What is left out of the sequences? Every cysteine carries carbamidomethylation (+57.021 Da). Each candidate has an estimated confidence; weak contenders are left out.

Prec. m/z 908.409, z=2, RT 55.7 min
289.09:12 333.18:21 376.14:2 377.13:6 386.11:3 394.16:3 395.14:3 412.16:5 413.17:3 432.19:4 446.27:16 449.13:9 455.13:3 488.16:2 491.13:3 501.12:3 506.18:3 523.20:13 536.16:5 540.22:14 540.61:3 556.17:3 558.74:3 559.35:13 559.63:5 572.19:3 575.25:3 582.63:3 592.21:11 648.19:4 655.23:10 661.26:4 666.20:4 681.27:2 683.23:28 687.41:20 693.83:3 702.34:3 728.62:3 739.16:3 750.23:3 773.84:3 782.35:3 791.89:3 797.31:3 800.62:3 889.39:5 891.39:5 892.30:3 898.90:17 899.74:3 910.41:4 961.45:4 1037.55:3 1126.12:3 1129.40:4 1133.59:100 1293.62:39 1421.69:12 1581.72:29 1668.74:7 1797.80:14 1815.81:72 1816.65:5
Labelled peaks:
y_3	333.18
y_4	446.27
y_5	559.35
y_6	687.41
y_10	1133.59
y_11	1293.62
y_12	1421.69
y_13	1581.72
y_14	1668.74
b_3	395.14
b_4	523.20
b_5	683.23
b_9	1129.40
y_12-H2O 2+	702.34
y_13-H2O 2+	782.35
b_3-H2O	377.13
b_5-NH3	666.20
b_7-NH3	892.30
a_5	655.23
precursor	1815.81
internal CQC	449.13
internal SCQC	536.16
internal PEGYQ	575.25
Call: FSCQCPEGYQLLGTR
Certainty: secure
Modifications: only the fixed ones
Cleavages seen: 9 of 14
Measured neutral mass: 1814.803 Da

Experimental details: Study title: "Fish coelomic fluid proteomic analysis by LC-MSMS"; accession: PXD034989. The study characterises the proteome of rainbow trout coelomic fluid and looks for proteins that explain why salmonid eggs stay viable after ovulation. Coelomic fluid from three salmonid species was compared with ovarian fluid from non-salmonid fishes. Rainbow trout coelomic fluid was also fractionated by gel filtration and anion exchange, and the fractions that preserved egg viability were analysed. Protease used: trypsin. Instrument: timsTOF Pro.